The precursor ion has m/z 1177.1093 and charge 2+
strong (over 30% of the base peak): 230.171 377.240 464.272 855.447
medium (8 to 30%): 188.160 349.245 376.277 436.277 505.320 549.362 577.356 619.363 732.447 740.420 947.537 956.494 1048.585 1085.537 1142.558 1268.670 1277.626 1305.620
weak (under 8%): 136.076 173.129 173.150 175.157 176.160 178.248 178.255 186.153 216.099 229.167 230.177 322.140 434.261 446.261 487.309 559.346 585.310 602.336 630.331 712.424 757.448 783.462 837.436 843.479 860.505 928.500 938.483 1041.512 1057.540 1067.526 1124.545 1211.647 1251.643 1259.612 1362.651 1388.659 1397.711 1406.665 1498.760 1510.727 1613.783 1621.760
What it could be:
  [+229.1629]-FSLYDTEGYTSQLNEK[+229.1629] [99%]
Mods: a TMT 6/10/11-plex tag on the N-terminus and a TMT 6/10/11-plex tag on K16; Chemical formula: C100[13C]8H163N21[15N]2O35; Precursor mass error: +6.3 ppm; Share of listed intensity explained: 91%; Bonds covered: 15 of 15; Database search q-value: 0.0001; Protein match: Nitrite and sulphite reductase 4Fe-4S region (Dhaf_0868, B8FX45); Protein positions: 228-243; Precursor neutral mass: 2352.204 Da
Peak labels: 136.08 [imm Y], 216.10 [internal SQ], 230.17 [intact tag], 322.14 [internal GYT], 349.25 [a1], 376.28 [y1], 377.24 [b1], 436.28 [a2], 446.26 [b2-H2O], 464.27 [b2], 487.31 [y2-H2O], 505.32 [y2], 549.36 [a3], 559.35 [b3-H2O], 577.36 [b3], 602.34 [y3-NH3], 619.36 [y3], 712.42 [a4], 732.45 [y4], 740.42 [b4], 837.44 [b5-H2O], 843.48 [y5-NH3], 855.45 [b5], 860.51 [y5], 928.50 [a6], 938.48 [b6-H2O], 947.54 [y6], 956.49 [b6], 1048.59 [y7], 1057.54 [a7], 1067.53 [b7-H2O], 1085.54 [b7], 1124.55 [b8-H2O], 1142.56 [b8], 1211.65 [y8], 1251.64 [y9-NH3], 1268.67 [y9], 1277.63 [a9], 1305.62 [b9], 1388.66 [b10-H2O], 1397.71 [y10], 1406.67 [b10], 1498.76 [y11], 1613.78 [y12], 1621.76 [b12]

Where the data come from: Source species: Desulfitobacterium hafniense DCB-2. Experimental condition: strain: DCB-2; material: cells; extract: OFF-Gel peptide fraction; fraction: 01. The proteins underwent trypsin digestion. Acquisition: HCD on Orbitrap Fusion Lumos.